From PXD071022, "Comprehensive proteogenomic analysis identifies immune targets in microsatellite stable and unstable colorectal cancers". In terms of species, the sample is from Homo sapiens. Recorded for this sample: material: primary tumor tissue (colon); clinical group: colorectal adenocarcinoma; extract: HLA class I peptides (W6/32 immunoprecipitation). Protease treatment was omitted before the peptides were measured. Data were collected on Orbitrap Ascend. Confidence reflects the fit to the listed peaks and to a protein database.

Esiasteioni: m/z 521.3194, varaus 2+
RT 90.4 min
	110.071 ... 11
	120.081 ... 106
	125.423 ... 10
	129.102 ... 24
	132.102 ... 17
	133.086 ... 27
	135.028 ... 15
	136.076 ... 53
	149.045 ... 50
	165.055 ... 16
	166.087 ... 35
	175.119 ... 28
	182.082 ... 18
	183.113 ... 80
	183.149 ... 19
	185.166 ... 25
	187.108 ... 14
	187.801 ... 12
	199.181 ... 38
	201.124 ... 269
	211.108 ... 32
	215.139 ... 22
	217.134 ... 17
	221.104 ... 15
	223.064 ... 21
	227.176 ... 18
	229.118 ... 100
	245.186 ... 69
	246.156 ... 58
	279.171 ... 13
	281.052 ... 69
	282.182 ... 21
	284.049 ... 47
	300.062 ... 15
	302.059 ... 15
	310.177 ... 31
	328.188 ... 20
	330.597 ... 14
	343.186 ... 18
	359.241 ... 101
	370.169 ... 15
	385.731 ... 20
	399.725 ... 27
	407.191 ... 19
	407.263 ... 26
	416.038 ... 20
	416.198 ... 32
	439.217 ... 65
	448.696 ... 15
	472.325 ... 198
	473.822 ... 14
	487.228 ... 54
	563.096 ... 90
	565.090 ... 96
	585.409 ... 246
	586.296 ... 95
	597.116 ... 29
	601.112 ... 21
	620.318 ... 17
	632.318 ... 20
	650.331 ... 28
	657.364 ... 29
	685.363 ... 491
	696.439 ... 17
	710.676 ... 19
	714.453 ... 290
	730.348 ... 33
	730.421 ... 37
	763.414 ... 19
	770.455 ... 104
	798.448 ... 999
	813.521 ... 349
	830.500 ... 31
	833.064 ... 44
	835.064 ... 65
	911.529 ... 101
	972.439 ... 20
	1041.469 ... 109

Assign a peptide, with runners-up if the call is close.
EVVELLLAR 99%

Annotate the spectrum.
175.119  y1
246.156  y2
359.241  y3
472.325  y4
585.409  y5
714.453  y6
813.521  y7
407.263  y7^2
229.118  b2
328.188  b3
696.439  y6-18
211.108  b2-18
310.177  b3-18
439.217  b4-18
201.124  a2